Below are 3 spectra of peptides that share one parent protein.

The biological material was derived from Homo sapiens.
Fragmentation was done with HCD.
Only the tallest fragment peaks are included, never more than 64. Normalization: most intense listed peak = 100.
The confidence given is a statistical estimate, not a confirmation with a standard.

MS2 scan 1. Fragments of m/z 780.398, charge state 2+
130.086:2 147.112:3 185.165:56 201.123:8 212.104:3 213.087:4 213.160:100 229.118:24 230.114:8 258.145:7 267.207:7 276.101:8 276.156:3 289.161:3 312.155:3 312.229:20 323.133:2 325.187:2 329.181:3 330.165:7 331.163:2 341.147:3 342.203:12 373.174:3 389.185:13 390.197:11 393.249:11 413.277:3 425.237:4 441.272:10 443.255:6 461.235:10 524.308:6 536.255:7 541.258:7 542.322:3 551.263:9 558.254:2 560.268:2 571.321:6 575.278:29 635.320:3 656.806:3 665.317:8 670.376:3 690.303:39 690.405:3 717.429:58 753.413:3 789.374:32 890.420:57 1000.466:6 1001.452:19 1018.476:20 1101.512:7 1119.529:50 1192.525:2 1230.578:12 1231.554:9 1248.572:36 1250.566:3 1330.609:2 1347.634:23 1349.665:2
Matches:
#1 VLVETQTVDNANEK 99%
Annotation: 147.112 y1, 276.156 y2, 390.197 y3, 461.235 y4, 575.278 y5, 690.303 y6, 789.374 y7, 890.420 y8, 1018.476 y9, 1119.529 y10, 560.268 y10^2, 1248.572 y11, 1347.634 y12, 213.160 b2, 312.229 b3, 441.272 b4, 542.322 b5, 670.376 b6, 130.086 y1-NH3, 258.145 y2-H2O, 373.174 y3-NH3, 558.254 y5-NH3, 1000.466 y9-H2O, 1001.452 y9-NH3, 1101.512 y10-H2O, 551.263 y10-H2O^2, 1231.554 y11-NH3, 1330.609 y12-NH3, 665.317 y12-H2O^2, 524.308 b5-H2O, 753.413 b7-H2O, 185.165 a2, 413.277 a4, 201.123 int. TV, 212.104 int. TQ-H2O, 229.118 int. VE, 230.114 int. TQ, 312.155 int. VET-H2O, 329.181 int. QTV, 330.165 int. VET, 331.163 int. TQT, 342.203 int. LVE

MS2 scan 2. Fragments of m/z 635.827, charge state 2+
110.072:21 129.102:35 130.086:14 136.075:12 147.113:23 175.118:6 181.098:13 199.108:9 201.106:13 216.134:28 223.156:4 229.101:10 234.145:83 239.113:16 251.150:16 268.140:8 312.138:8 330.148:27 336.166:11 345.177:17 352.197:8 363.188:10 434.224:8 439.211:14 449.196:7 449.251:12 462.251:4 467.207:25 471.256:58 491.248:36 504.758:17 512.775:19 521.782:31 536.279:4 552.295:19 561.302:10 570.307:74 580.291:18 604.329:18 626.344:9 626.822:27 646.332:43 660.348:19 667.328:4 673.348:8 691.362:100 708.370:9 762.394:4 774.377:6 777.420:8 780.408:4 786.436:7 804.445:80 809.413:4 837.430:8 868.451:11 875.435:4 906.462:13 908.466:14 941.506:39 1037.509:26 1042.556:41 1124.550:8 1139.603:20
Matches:
#1 MPTHLSLGAESK 99%
Annotation: 147.113 y1, 234.145 y2, 363.188 y3, 434.224 y4, 491.248 y5, 604.329 y6, 691.362 y7, 804.445 y8, 941.506 y9, 471.256 y9^2, 1042.556 y10, 521.782 y10^2, 1139.603 y11, 570.307 y11^2, 229.101 b2, 330.148 b3, 467.207 b4, 580.291 b5, 667.328 b6, 780.408 b7, 837.430 b8, 908.466 b9, 1037.509 b10, 1124.550 b11, 129.102 y1-H2O, 130.086 y1-NH3, 216.134 y2-H2O, 345.177 y3-H2O, 673.348 y7-H2O, 786.436 y8-H2O, 462.251 y9-H2O^2, 512.775 y10-H2O^2, 561.302 y11-H2O^2, 312.138 b3-H2O, 449.196 b4-H2O, 762.394 b7-H2O, 201.106 a2, 439.211 a4, 552.295 a5, 626.822 precursor-H2O^2, 181.098 int. PT-H2O, 199.108 int. PT, 223.156 int. HL-CO, 239.113 int. TH, 251.150 int. HL, 336.166 int. PTH, 352.197 int. THL, 449.251 int. PTHL, 536.279 int. PTHLS, 110.072 imm. H

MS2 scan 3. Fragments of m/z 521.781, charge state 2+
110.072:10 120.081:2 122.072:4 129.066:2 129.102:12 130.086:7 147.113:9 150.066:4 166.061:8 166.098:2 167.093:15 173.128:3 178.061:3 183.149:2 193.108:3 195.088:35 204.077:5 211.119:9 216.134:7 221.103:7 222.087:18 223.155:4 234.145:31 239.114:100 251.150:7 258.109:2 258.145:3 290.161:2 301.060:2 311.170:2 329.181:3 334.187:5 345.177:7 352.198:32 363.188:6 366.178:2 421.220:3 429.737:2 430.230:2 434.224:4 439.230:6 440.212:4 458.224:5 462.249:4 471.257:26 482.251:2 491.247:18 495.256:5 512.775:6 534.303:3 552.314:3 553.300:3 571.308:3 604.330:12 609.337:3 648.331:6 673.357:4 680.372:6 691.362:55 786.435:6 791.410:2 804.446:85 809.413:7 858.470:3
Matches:
#1 THLSLGAESK 99%
Annotation: 147.113 y1, 234.145 y2, 363.188 y3, 434.224 y4, 491.247 y5, 604.330 y6, 691.362 y7, 804.446 y8, 471.257 y9^2, 239.114 b2, 352.198 b3, 439.230 b4, 552.314 b5, 609.337 b6, 680.372 b7, 809.413 b8, 129.102 y1-H2O, 130.086 y1-NH3, 216.134 y2-H2O, 345.177 y3-H2O, 673.357 y7-H2O, 786.435 y8-H2O, 462.249 y9-H2O^2, 221.103 b2-H2O, 334.187 b3-H2O, 421.220 b4-H2O, 534.303 b5-H2O, 791.410 b8-H2O, 211.119 a2, 512.775 precursor-H2O^2, 129.066 int. GA, 223.155 int. HL-CO, 251.150 int. HL, 258.109 int. GAE, 258.145 int. SLG, 329.181 int. SLGA, 110.072 imm. H

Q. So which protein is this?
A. IQ domain-containing protein F1 (IQCF1, Q8N6M8).

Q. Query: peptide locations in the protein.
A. MPTHLSLGAESK (23-34), THLSLGAESK (25-34), VLVETQTVDNANEK (41-54).

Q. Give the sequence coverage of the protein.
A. 13%, that is 26 of 205 residues.